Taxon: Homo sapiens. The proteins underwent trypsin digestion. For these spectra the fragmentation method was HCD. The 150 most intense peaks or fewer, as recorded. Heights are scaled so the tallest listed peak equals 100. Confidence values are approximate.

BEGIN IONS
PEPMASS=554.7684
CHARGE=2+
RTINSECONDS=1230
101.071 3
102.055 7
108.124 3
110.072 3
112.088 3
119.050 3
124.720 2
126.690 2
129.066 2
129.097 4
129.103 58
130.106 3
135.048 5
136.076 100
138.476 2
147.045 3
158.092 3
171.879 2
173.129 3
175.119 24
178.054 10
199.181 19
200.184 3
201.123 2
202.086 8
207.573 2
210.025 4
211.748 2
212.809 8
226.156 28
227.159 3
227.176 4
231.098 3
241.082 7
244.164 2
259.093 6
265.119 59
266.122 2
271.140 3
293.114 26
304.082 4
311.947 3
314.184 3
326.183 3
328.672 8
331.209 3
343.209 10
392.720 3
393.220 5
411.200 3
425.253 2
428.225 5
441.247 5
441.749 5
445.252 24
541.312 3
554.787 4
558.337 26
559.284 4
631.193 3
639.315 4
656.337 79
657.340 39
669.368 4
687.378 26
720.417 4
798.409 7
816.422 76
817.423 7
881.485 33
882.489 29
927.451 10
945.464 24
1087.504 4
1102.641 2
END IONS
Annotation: y1 +R = 175.119, y2 +K(fo) = 331.209, y3 +N = 445.252, y4 +I = 558.337, y5 +E = 687.378, y6 +E = 816.422, y7 +E = 945.464, b2 +YE = 293.114, y1-NH3 = 158.092, y2-NH3 = 314.184, y3-NH3 = 428.225, y4-NH3 = 541.312, y5-H2O = 669.368, y6-H2O = 798.409, y7-H2O = 927.451, a2 = 265.119, internal EE-CO = 231.098, internal EE-H2O = 241.082, internal EE = 259.093, internal NK(fo) = 271.140, imm E = 102.055, imm R-NH3 = 112.088, imm Y = 136.076, a2+i = 266.122, y6+i = 817.423
Best hit: YEEEINK(fo)R
How sure: 0.90
PTMs: formylation on K7
Elemental formula: C47H73N13O18
Precursor error: +2.3 ppm
Share of listed intensity explained: 51%
Bond coverage: 7 of 7
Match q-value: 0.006
Precursor neutral mass: 1107.522 Da
Stretches of unproven order: none